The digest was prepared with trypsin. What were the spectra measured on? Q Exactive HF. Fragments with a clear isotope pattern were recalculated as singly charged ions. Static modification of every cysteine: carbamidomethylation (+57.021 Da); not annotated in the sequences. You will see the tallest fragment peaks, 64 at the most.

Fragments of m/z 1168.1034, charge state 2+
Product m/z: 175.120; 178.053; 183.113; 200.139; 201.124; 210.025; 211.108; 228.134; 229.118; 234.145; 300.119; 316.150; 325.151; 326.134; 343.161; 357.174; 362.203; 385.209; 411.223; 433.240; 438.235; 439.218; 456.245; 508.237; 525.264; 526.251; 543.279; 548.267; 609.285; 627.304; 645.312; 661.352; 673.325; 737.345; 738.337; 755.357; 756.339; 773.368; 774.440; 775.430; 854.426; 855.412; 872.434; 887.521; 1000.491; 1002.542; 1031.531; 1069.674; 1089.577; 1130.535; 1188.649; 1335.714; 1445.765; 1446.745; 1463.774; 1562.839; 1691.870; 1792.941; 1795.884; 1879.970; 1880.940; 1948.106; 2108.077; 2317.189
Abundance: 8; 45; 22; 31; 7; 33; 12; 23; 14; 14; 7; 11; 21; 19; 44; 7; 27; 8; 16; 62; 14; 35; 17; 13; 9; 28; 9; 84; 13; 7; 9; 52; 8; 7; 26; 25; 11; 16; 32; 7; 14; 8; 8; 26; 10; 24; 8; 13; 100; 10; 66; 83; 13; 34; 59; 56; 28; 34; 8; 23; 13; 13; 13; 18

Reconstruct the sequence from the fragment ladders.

Since the precursor at m/z 1168.1034 has charge 2+, its neutral mass is 2334.192 Da.

Beginning at water plus a proton (19.018), read the y ions from the C-terminus:
y2 234.145: +215.127 = a gap that could be K + S
y ion 362.203: +128.058 = a gap that could be Q, or A + G
y ion 433.240: +71.037 = A
y ion 548.267: +115.027 = D
y ion 661.352: +113.085 = L/I
y ion 774.440: +113.088 = L/I
y ion 887.521: +113.081 = L/I
y ion 1002.542: +115.021 = D
y ion 1089.577: +87.035 = S
y ion 1188.649: +99.072 = V
y ion 1335.714: +147.065 = F
y ion 1463.774: +128.060 = Q
y ion 1562.839: +99.065 = V
y ion 1691.870: +129.031 = E
y ion 2108.077: +416.207 = an unassigned stretch
From: last y ion; to: whole peptide (MH+); difference: 227.12 = a gap that could be A + R, or L/I + N, or Q + V

Series: b; read from: N-terminus; start: a proton (1.007):
b2 228.134: +227.127 = a gap that could be A + R, or L/I + N, or Q + V
b3 343.161: +115.027 = D
b4 456.245: +113.084 = L/I
b5 543.279: +87.034 = S
b7 773.368: +230.089 = a gap that could be E + T, or M + V
b8 872.434: +99.066 = V
b9 1000.491: +128.057 = Q

b 543.279 plus y 1691.870 differs from the neutral mass plus two protons by 101.06 = T

Reading, N- to C-terminus: [227.127 Da]DLSTEVQFVSDLLLDA[128.058 Da][215.127 Da] (unresolved stretches are given as masses). Each L may be isoleucine.

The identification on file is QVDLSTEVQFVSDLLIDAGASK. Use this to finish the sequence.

Gap 227.127 -> QV (227.127)
Gap 128.058 -> GA (128.059)
Gap 215.127 -> SK (215.127)
Calculated mass 2334.195 Da; observed 2334.192 Da.

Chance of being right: 0.99
Peak annotations: 183.11 (int. LS-H2O); 200.14 (a2); 201.12 (int. LS); 211.11 (b2-NH3); 228.13 (b2); 229.12 (int. DL); 234.15 (y2); 316.15 (int. DLS); 325.15 (b3-H2O); 326.13 (b3-NH3); 343.16 (b3); 362.20 (y4); 433.24 (y5); 438.24 (b4-H2O); 439.22 (b4-NH3); 456.25 (b4); 525.26 (b5-H2O); 526.25 (b5-NH3); 543.28 (b5); 548.27 (y6); 627.30 (b6-NH3); 661.35 (y7); 755.36 (b7-H2O); 756.34 (b7-NH3); 773.37 (b7); 774.44 (y8); 854.43 (b8-H2O); 855.41 (b8-NH3); 872.43 (b8); 887.52 (y9); 1000.49 (b9); 1002.54 (y10); 1089.58 (y11); 1130.54 (b10-NH3); 1188.65 (y12); 1335.71 (y13); 1445.77 (y14-H2O); 1446.75 (y14-NH3); 1463.77 (y14); 1562.84 (y15); 1691.87 (y16); 1792.94 (y17); 1879.97 (y18); 2108.08 (y20)